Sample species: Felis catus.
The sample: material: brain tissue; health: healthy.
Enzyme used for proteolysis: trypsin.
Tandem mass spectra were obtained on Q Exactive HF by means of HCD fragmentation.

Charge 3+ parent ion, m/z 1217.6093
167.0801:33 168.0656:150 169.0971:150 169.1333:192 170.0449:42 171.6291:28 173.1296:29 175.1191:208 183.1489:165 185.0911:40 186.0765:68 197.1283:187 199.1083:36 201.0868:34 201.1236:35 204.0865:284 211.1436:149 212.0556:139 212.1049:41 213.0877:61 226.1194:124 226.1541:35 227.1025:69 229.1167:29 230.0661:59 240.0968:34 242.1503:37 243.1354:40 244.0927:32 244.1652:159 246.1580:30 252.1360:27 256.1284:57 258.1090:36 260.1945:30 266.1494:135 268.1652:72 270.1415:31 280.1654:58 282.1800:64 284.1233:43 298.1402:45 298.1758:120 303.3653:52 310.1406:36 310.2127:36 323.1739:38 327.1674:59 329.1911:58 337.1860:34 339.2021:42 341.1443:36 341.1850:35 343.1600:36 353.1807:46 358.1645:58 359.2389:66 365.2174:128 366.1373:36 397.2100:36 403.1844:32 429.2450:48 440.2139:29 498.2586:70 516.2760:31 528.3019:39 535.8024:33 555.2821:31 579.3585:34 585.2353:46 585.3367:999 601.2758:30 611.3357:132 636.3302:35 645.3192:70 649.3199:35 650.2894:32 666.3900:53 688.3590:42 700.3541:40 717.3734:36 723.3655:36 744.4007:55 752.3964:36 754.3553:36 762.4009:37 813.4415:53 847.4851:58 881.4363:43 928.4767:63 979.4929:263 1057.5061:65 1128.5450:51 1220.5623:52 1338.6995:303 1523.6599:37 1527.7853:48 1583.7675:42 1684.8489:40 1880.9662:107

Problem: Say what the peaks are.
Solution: y1+ +R (175.1191), y2+ +A (246.1580), y3+ +L (359.2389), y5+ +PE (585.3367), y6+ +D (700.3541), y7+ +I (813.4415), y8+ +D (928.4767), y9+ +E (1057.5061), y10+ +A (1128.5450), y12+ +PL (1338.6995), y15+ +SSA (1583.7675), y16+ +T (1684.8489), y18+ +PV (1880.9662), b2+ +AE (201.0868), b3+ +P (298.1402), b7+ (636.3302), b8+ +S (723.3655), b10+ +SA (881.4363), a3+ (270.1415), internal-SAP (256.1284), internal-PAP (266.1494), internal-APV (268.1652), internal-PVT-H2O (280.1654), internal-APL (282.1800), internal-PVT (298.1758), internal-APPA (337.1860), internal-APVA (339.2021), internal-SSAP (343.1600), internal-SAPP (353.1807), internal-PAPV (365.2174), internal-PPASS (440.2139)

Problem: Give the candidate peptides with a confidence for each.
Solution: {"AEPAPVASSAPPASSLYSSPVTSSAPLAEDIDPELAR": 0.99}

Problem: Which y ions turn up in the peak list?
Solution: y1, y2, y3, y5, y6, y7, y8, y9, y10, y12, y15, y16 and y18.

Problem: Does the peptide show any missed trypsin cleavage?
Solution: None.